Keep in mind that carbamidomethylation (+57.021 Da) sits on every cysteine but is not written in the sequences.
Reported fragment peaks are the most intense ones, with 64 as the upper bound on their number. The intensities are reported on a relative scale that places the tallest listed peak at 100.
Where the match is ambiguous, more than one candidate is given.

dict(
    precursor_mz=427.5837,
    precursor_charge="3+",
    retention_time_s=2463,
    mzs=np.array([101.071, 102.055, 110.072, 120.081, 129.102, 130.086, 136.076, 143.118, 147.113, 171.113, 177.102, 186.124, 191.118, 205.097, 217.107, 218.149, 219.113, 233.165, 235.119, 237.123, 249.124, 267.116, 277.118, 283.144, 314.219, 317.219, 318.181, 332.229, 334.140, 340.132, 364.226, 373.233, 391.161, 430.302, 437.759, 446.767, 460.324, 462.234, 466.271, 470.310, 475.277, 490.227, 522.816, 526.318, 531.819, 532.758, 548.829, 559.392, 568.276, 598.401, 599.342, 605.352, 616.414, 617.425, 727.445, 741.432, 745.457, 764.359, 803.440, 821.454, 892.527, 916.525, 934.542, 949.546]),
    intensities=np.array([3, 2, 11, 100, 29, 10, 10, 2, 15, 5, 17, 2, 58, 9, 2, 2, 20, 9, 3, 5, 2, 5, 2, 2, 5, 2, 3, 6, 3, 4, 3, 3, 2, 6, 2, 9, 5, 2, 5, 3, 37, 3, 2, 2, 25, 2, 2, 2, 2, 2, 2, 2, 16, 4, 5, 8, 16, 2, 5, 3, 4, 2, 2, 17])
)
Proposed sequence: AFIGFEGVKGKK
Confidence in the match: 0.99
Formula: C61H97N15O15; Monoisotopic mass: 1279.7289 Da; Error: +0.3 ppm; Backbone bonds with an ion: 10 of 11; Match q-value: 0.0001; Precursor neutral mass: 1279.729 Da; Residues the ladder does not order: G10-K11
Labelled peaks:
immonium E	102.055
immonium F	120.081
y1-H2O	129.102
y1-NH3	130.086
int. IG-CO	143.118
y1	147.113
int. IG	171.113
int. GF-CO	177.102
int. KG	186.124
a2	191.118
int. GF	205.097
b2	219.113
int. FE-CO	249.124
int. FE	277.118
y3-H2O	314.219
int. FIG	318.181
y3	332.229
int. GFE	334.140
y7-H2O++	364.226
y7++	373.233
int. GFEG	391.161
y8-H2O++	437.759
y8++	446.767
y4	460.324
y9-H2O++	466.271
y9++	475.277
y10-H2O++	522.816
y10++	531.819
y5	559.392
y11++	605.352
y6	616.414
y7-H2O	727.445
y7	745.457
y8	892.527
y9	949.546

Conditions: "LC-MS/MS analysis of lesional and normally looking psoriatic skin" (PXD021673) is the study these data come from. Material from Homo sapiens was analysed. Sample conditions: material: healthy skin; clinical group: healthy volunteer. Cleavage enzyme: trypsin. Instrument: Q Exactive, HCD.